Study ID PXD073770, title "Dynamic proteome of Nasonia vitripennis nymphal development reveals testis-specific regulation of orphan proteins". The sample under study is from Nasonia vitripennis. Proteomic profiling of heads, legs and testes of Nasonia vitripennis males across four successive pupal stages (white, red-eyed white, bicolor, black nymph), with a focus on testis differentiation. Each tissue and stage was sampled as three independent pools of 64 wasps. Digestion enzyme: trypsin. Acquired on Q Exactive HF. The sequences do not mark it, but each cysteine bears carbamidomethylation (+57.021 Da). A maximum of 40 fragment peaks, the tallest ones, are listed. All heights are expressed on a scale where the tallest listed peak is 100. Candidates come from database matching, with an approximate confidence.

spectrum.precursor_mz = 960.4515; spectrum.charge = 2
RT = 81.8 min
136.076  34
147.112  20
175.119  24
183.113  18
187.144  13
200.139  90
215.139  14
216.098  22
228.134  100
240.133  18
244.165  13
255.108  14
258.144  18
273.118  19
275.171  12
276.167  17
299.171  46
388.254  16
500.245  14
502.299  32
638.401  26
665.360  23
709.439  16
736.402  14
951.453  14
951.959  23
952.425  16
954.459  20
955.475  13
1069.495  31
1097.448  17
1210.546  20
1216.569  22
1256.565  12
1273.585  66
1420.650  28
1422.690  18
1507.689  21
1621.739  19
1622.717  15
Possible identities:
- NLANSFGFDW[Dioxidation]AYNLQK (90%)
Chemical formula: C88H122N22O27 | Mass error: +1.8 ppm | Bonds covered: 14 of 15 | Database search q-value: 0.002 | From protein: Apolipophorins (100120378, A0A7M7G5E8) | Observed mass: 1918.888 Da | Stretches of unproven order: N1-L2
Explained peaks:
228.134  b2
200.139  a2
1273.585  y10
299.171  b3
136.076  Imm-Y
502.299  y4
1069.495  y8
1420.650  y11
665.360  y5
951.959  precursor-H2O^2 13C
1216.569  y9
1507.689  y12
147.112  y1
954.459  y7
273.118  ANS internal
1621.739  y13
258.144  y2-NH3
388.254  y3
255.108  ANS-H2O internal
951.453  precursor-H2O^2
736.402  y6
500.245  b5
1256.565  y10-NH3
275.171  y2